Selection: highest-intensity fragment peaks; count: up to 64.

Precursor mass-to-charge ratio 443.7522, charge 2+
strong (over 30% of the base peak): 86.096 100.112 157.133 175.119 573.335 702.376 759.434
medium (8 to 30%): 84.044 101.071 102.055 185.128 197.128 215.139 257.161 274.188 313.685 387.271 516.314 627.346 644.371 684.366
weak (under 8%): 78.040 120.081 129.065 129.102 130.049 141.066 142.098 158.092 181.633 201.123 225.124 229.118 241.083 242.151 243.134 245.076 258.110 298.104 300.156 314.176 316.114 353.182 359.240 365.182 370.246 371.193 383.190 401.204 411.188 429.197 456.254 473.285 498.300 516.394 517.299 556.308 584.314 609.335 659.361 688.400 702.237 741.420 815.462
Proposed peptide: ALEGEIVR - 0.85; or ELQEIVR - 0.10
Formula: C38H67N11O13
Error: -2.4 ppm
Matched intensity: 65%
Bond coverage: 7 of 7
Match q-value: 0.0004
From protein: AP-4 complex subunit sigma (At2g19790, O82201)
Position in protein: 31-38
Order not shown by the fragments: none
Assigned peaks (first sequence): 84.04 [immonium E-H2O], 86.10 [immonium L/I], 102.06 [immonium E], 157.13 [a2], 158.09 [y1-NH3], 175.12 [y1], 185.13 [b2], 215.14 [int LE-CO], 225.12 [int LE-H2O], 243.13 [int LE], 257.16 [y2-NH3], 274.19 [y2], 298.10 [int EGE-H2O], 300.16 [int LEG], 316.11 [int EGE], 353.18 [b4-H2O], 370.25 [y3-NH3], 371.19 [b4], 387.27 [y3], 429.20 [int LEGE], 498.30 [y4-H2O], 516.31 [y4], 556.31 [y5-NH3], 573.34 [y5], 684.37 [y6-H2O], 702.38 [y6], 815.46 [y7]

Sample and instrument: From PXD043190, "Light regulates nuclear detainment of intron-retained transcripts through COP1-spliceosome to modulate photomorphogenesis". Sample source (organism): Arabidopsis thaliana. Experimental condition: genotype: DCS2 overexpression (YFP tag); treatment: immunoprecipitation bait DCS2 (YFP tag). The peptides come from proteins digested with trypsin. Recorded with HCD fragmentation (instrument: Orbitrap Fusion).